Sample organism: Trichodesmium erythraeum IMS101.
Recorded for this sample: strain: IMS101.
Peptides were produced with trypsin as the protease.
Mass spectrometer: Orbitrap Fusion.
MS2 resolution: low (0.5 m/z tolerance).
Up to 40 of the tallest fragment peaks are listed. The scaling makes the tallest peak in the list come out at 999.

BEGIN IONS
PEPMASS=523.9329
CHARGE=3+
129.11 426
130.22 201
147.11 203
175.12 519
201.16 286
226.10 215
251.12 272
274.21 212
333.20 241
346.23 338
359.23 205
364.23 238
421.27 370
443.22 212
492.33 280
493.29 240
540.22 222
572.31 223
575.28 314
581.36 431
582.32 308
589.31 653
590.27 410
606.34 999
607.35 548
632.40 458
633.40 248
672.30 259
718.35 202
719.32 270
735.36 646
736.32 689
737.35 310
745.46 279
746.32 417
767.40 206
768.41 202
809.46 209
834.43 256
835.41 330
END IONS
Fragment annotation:
175.12 y1 +R
274.21 y2 +V
421.27 y3 +F
492.33 y4 +A
606.34 y5 +N
735.36 y6 +E
834.43 y7 +V
129.11 b2 2+ +KQ
589.31 b5 +QFG
736.32 b6 +M[+15.9949]
835.41 b7 +V
540.22 b9 2+ +EN
575.28 b10 2+ +A
359.23 y6-H2O 2+
572.31 b5-NH3
719.32 b6-NH3
718.35 b6-H2O or y6-NH3
737.35 b6 M+1
Sequence: KQQFGM[+15.9949]VENAFVR, near certain, 99%
Modified residues: oxidation on M6
Calculated mass: 1568.7769 Da
Intensity explained: 53%
Cleavages seen: 9 of 12
From protein: Stress protein (Tery_5053, Q10UW4)